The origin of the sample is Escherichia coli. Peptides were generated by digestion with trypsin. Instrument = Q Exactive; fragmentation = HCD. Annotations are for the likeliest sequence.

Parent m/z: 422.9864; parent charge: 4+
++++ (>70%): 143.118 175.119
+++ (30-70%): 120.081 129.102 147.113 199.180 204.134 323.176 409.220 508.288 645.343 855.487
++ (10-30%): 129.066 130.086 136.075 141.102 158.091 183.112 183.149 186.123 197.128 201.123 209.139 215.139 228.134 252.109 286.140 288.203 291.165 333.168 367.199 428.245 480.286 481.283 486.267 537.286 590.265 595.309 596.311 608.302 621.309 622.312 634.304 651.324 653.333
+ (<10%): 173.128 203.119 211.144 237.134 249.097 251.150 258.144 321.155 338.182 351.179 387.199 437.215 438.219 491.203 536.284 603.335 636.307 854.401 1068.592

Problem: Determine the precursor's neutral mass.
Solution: Multiplying (m/z − 1.00728) by 4 gives a neutral mass of 1687.916 Da.

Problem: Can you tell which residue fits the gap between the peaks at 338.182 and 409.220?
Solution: The gap amounts to 71.038; the matching residue is alanine (A) at residue mass 71.037.

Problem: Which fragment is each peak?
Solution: 136.08 (Y immonium) | 158.09 (y1-NH3+) | 175.12 (y1+) | 199.18 (a2+) | 321.16 (y2-NH3+) | 323.18 (y5++) | 338.18 (y2+) | 351.18 (int. HNV) | 409.22 (y3+) | 428.25 (y7++) | 508.29 (y4+) | 603.34 (y10++) | 645.34 (y5+) | 855.49 (y7+) | 1068.59 (y9+)

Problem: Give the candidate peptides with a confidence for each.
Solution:
  LIEQHNVPLHVAYR (prob. 99%)

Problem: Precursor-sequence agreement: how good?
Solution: The m/z calculates to 422.9862, so the error is +0.4 ppm.